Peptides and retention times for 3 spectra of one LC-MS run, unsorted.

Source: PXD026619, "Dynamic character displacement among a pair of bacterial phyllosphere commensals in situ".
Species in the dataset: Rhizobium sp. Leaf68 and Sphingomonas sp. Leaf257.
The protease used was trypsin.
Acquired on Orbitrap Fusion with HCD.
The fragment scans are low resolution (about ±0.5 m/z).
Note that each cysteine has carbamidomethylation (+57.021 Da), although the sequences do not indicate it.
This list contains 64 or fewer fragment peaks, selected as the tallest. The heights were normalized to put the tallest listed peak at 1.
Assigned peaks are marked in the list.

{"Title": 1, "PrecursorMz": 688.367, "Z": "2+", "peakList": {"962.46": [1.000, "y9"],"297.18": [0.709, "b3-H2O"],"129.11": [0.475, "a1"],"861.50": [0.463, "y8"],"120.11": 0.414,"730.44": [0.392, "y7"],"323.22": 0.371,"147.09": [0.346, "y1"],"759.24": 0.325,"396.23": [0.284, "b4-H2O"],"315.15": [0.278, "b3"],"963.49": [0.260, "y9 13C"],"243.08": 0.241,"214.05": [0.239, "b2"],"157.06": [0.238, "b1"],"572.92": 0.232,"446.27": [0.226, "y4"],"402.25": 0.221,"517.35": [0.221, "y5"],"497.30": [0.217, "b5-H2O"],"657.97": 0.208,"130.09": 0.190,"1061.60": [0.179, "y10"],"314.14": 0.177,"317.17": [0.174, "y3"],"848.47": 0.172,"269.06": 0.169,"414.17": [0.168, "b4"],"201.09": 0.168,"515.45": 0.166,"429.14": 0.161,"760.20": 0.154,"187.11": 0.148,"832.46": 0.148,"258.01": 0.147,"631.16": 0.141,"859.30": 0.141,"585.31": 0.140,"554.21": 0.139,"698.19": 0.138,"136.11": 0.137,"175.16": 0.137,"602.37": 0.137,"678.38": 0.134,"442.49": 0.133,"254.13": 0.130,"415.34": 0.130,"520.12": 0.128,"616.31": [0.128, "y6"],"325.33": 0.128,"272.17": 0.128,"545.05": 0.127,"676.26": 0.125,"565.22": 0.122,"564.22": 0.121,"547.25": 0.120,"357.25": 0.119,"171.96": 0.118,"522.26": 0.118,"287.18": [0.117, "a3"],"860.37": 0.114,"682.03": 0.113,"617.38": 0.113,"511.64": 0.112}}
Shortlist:
1. (carb)-LGTVTMNVAEAVK (good, 90%)
Elution time: 95.4 minutes

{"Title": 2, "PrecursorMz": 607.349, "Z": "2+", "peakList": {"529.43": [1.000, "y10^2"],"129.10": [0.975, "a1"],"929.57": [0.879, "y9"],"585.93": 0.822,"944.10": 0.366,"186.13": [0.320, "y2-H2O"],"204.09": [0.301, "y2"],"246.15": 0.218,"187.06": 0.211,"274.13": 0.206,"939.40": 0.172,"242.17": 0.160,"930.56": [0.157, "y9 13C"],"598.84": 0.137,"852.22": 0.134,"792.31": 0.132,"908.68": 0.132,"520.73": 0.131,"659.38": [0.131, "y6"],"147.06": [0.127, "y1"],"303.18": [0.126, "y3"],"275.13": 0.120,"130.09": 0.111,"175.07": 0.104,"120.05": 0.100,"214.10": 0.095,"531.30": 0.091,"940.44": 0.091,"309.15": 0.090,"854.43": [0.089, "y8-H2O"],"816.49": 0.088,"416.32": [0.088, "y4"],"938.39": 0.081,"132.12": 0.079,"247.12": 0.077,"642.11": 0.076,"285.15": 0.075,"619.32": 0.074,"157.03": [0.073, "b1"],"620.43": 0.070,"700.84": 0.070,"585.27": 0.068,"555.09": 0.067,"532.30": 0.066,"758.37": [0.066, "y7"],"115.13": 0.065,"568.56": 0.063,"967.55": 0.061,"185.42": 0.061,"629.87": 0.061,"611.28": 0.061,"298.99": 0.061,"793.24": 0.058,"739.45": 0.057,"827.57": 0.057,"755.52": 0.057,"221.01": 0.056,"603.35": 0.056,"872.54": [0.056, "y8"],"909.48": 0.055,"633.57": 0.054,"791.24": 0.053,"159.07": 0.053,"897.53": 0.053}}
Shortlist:
1. (carb)-IKGNVNELVGK (good, 90%)
Elution time: 51.4 minutes

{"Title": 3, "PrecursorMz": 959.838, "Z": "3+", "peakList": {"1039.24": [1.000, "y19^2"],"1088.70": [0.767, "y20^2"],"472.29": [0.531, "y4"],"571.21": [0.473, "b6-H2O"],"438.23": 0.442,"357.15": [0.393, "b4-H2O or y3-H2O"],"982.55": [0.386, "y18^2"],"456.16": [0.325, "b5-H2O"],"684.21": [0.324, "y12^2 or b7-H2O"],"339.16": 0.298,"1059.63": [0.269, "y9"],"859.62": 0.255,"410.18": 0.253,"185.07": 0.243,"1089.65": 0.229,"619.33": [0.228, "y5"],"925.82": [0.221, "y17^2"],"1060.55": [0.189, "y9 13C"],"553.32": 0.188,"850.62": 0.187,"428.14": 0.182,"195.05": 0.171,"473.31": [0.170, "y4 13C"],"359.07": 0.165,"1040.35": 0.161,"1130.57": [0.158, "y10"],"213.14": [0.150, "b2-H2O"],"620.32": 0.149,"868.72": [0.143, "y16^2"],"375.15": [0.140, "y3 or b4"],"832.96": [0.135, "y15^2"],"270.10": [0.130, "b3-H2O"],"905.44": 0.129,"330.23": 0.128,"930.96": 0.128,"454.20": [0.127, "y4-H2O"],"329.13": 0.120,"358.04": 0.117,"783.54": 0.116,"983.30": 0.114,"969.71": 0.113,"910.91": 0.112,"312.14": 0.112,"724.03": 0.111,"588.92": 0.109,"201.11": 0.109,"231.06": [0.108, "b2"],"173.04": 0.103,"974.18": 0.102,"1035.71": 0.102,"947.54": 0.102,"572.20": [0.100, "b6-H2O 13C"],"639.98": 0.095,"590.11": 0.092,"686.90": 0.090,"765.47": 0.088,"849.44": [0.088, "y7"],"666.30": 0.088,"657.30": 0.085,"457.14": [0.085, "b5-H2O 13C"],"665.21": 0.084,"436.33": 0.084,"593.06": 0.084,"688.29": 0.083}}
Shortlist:
1. ETGSVDIVINNAGIQHVAPITEFPVEK (firm, 99%)
Elution time: 91.8 minutes